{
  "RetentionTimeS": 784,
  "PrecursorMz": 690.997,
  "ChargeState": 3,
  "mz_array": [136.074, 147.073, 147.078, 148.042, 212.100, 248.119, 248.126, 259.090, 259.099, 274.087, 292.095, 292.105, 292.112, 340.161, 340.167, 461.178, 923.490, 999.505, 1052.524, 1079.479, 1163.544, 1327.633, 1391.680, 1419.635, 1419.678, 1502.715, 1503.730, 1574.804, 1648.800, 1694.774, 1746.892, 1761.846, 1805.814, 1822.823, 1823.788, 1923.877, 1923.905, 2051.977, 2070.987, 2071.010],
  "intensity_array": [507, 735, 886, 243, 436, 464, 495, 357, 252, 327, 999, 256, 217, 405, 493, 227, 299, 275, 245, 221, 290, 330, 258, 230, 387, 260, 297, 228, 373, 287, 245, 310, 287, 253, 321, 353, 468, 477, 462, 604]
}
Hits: {"GSM(ox)LPNQPSGYRVAGYETQ": "90%"}
Chemical formula: C88H135N25O31S
Organism: Homo sapiens
Residues the ladder does not order: G1-M3, L4-Q7, P8-Y11, R12-Y16
Labelled peaks: 292.095 [b3], 147.078 [y1], 136.074 [Imm-Y], 248.126 [y2], 2070.987 [parent], 340.161 [internal-PNQ], 1648.800 [y15-H2O], 1327.633 [y12], 274.087 [b3-H2O], 1823.788 [b17], 1761.846 [y16-H2O], 923.490 [y8], 1694.774 [b16], 1805.814 [b17-H2O]

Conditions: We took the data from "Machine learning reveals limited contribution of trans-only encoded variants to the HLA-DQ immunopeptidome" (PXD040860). Sample species: Homo sapiens. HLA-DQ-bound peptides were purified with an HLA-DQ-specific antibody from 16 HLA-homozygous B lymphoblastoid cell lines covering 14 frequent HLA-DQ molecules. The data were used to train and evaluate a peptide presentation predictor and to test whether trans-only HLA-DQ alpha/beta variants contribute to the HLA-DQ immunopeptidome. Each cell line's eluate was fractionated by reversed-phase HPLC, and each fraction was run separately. Recorded for this sample: run type: fraction series; strain: IHW09061; material: HLA-homozygous B lymphoblastoid cells; medium: RPMI with 15% fetal bovine serum and sodium pyruvate; extract: HLA-DQ-bound peptides (SPVL3 antibody affinity eluate); fraction: RP-HPLC fraction 20. No digest: the peptides were measured without adding a protease. Instrument for these spectra: TripleTOF 5600.